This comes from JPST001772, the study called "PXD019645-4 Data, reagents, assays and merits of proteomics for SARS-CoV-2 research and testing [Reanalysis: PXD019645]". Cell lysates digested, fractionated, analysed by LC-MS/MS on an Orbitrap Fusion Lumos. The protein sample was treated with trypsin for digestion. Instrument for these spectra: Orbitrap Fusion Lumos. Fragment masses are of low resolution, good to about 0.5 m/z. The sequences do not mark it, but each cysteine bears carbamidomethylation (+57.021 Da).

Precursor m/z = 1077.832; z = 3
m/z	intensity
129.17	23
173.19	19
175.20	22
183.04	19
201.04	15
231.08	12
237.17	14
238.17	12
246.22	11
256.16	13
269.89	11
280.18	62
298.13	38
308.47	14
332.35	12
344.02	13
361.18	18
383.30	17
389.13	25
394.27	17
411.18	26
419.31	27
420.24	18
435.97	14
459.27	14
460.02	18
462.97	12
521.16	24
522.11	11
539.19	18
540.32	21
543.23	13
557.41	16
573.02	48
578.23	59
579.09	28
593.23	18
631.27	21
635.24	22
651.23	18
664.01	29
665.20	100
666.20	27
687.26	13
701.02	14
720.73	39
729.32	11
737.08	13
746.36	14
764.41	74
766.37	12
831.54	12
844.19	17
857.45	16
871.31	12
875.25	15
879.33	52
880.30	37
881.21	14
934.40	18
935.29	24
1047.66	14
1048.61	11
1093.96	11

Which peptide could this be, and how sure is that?
KLM[+15.9949]SANASDLPLSIECFMNDVDVSGTMNR
Conf.: high

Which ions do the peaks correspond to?
y1+ +R at 175.20, y4+ +TMN at 521.16, y5+ +G at 578.23, y6+ +S at 665.20, y7+ +V at 764.41, y8+ +D at 879.33, b3+ +KLM[+15.9949] at 389.13, b9+ at 934.40, b11++ +LP at 573.02, b14++ +LSI at 729.32, a3+ at 361.18, y4+ 13C at 522.11, y5+ 13C at 579.09, y6+ 13C at 666.20, y8+ 13C at 880.30

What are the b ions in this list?
b3, b9, b11 and b14.

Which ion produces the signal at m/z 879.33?
What appears at m/z 879.33 is y8+, namely the last 8 residues (DVSGTMNR), charge 1+.